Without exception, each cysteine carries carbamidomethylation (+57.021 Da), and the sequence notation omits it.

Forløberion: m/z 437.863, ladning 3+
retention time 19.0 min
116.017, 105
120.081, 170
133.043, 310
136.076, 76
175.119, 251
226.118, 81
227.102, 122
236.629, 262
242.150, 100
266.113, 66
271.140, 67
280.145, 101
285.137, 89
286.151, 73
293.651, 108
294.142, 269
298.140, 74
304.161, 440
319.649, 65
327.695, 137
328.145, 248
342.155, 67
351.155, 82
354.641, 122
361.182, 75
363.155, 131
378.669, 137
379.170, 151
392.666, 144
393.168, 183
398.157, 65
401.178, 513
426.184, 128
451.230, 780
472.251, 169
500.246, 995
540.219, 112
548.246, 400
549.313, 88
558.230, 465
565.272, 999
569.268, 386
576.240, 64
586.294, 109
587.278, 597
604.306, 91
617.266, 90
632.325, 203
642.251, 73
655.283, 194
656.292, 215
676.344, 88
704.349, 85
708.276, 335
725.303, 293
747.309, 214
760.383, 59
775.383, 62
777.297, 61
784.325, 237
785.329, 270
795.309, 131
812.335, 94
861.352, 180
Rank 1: DREVSCNFER
Match confidence: 99%
Could also be: none
Matched intensity: 63%
Bond coverage: 7 of 9
Order not shown by the fragments: D1-E3
Assigned peaks:
175.12  y1
304.16  y2
451.23  y3
226.12  y3++
565.27  y4
725.30  y5
363.16  y5++
812.34  y6
401.18  b3
500.25  b4
587.28  b5
294.14  b5++
747.31  b6
861.35  b7
286.15  y2-H2O
548.25  y4-NH3
708.28  y5-NH3
354.64  y5-NH3++
795.31  y6-NH3
398.16  y6-NH3++
569.27  b5-H2O
285.14  b5-H2O++
472.25  a4
656.29  precursor++
120.08  imm F
133.04  imm C(cam)

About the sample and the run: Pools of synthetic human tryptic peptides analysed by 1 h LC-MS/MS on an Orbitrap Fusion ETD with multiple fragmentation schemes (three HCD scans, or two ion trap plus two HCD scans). Sample conditions: run type: standard. Fragmented by HCD. The peptides are synthetic standards.